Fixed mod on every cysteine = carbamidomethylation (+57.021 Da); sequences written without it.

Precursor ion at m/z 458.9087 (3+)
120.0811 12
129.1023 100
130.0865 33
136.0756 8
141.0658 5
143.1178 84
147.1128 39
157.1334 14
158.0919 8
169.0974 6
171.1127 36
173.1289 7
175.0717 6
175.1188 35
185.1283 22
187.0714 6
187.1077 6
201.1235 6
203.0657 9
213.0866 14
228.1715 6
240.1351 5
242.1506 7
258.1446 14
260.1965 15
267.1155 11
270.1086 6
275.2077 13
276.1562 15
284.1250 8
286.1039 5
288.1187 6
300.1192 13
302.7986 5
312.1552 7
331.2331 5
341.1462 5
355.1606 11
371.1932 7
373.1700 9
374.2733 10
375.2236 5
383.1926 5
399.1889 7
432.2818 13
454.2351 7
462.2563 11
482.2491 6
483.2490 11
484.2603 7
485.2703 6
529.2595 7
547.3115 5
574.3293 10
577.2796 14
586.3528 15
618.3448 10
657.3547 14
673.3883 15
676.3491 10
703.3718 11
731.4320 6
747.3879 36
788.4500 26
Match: LADSDTVSPDVKK (confidence 99%)
Mods: none; Chemical formula: C58H99N15O23; Precursor error: +0.3 ppm; Intensity explained: 29%; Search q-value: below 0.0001; Organism: Proteus mirabilis
Peak identities:
147.11 y1+
275.21 y2+
374.27 y3+
586.35 y5+
673.39 y6+
185.13 b2+
129.10 y1-H2O+
130.09 y1-NH3+
157.13 a2+
Further peaks fit a co-eluting peptide: KGLADTALK/2 at m/z 458.78, with y2+ 260.20, y3+ 331.23, y4+ 432.28, b5+ 485.27, y5+ 547.31, y6+ 618.34, b7+ 657.35, y7+ 731.43, y8+ 788.45

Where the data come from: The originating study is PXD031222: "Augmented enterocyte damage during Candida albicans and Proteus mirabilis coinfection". The study covers Candida albicans and Proteus mirabilis HI4320. Sample conditions: strain: HI4320; medium: KBM cell culture medium; treatment: none (unconditioned medium); time: 5 h. Protease for the digest: trypsin. Instrument | Q Exactive HF.